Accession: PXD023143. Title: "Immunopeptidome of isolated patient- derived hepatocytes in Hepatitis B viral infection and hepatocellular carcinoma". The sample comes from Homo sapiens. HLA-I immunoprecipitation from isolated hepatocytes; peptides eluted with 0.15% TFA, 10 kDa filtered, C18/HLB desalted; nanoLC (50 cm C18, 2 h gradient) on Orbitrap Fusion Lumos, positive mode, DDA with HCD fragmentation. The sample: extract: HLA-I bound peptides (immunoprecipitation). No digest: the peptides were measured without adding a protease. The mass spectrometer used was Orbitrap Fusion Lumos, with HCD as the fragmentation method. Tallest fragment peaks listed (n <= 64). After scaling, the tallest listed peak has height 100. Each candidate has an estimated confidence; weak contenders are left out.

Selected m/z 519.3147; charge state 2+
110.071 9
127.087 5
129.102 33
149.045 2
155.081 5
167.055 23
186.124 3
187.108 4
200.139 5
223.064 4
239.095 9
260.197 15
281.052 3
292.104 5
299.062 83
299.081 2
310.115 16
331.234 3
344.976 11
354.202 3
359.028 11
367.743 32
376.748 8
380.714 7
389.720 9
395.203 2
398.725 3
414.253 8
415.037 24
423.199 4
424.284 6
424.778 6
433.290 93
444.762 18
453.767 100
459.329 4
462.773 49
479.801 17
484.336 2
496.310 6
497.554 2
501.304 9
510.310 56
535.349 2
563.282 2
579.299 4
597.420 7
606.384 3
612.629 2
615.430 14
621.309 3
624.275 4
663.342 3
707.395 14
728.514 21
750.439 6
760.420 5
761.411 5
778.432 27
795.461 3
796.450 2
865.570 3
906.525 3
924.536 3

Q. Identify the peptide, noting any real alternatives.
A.
* GDHLRKAKL (prob. 99%)

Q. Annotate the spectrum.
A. 110.071 is H immonium, 200.139 is internal-KA, 260.197 is y2, 292.104 is b3-H2O, 310.115 is b3, 331.234 is y3, 354.202 is b6++, 380.714 is b7-H2O++, 389.720 is b7++, 395.203 is a4, 423.199 is b4, 424.778 is y7-NH3++, 433.290 is y7++, 444.762 is b8-H2O++, 453.767 is b8++, 459.329 is y4, 484.336 is internal-RKAK, 510.310 is precursor-H2O++, 535.349 is internal-HLRK, 579.299 is b5, 615.430 is y5, 707.395 is b6, 728.514 is y6, 750.439 is a7, 760.420 is b7-H2O, 761.411 is b7-NH3, 778.432 is b7, 865.570 is y7, 906.525 is b8

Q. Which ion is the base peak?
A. m/z 453.767 is due to b8++, that is, the first 8 residues (GDHLRKAK), charge 2+.